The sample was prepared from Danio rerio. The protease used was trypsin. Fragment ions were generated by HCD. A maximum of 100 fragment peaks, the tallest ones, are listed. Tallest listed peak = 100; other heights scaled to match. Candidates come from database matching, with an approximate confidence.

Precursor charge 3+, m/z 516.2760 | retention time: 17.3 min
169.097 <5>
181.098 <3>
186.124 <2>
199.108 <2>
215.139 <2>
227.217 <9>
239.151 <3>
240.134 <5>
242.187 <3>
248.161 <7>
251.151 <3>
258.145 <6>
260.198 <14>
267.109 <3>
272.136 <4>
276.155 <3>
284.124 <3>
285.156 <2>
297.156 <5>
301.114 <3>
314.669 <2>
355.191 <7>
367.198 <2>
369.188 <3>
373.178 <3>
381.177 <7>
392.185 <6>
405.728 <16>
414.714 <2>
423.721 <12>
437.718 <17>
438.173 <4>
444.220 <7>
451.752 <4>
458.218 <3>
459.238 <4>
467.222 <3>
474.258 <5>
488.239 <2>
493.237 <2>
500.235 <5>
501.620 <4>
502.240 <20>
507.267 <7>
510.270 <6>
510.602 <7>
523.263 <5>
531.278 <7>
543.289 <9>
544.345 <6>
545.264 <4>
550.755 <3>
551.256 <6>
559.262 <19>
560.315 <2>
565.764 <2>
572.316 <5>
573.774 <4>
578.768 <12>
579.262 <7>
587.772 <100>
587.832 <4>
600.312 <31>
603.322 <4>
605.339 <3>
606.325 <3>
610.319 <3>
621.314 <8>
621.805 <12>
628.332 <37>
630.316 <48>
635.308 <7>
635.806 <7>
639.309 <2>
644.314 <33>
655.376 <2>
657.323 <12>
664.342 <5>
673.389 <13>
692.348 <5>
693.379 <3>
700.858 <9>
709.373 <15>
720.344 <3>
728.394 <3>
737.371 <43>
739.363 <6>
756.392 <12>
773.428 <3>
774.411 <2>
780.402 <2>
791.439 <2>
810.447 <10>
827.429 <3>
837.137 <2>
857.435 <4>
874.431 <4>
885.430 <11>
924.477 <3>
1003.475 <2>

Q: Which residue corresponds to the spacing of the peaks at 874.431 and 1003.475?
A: That is a gap of 129.044, so it matches glutamate (E) (residue mass 129.043).

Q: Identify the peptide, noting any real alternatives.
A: RDTAVGHHENGLLK (confidence 0.99)

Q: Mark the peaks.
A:
mz,ion
242.19,y2-H2O
260.20,y2
267.11,int. HE
272.14,b2
285.16,int. NGL
301.11,int. ENG
369.19,b7 2+
405.73,y7 2+
437.72,b8 2+
438.17,int. HENG
444.22,b4
474.26,y8 2+
493.24,b9-H2O 2+
502.24,b9 2+
510.27,parent-H2O 3+
510.60,parent-NH3 3+
543.29,b5
544.35,y5
559.26,b10 2+
572.32,a6
578.77,b11-H2O 2+
579.26,b11-NH3 2+
587.77,b11 2+
600.31,b6
635.31,b12-H2O 2+
635.81,b12-NH3 2+
644.31,b12 2+
655.38,y6-H2O
673.39,y6
692.35,b13-NH3 2+
700.86,b13 2+
709.37,a7
720.34,b7-NH3
737.37,b7
810.45,y7
874.43,b8
1003.48,b9

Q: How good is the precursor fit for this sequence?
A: Calc. m/z 516.2743, error +3.2 ppm.

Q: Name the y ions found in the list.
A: y2, y5, y6, y7 and y8.

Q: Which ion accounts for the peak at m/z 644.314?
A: m/z 644.314 represents b12 2+, namely the first 12 residues (RDTAVGHHENGL), charge 2+.

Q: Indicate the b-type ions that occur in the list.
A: b2, b4, b5, b6, b7, b8, b9, b10, b11, b12 and b13.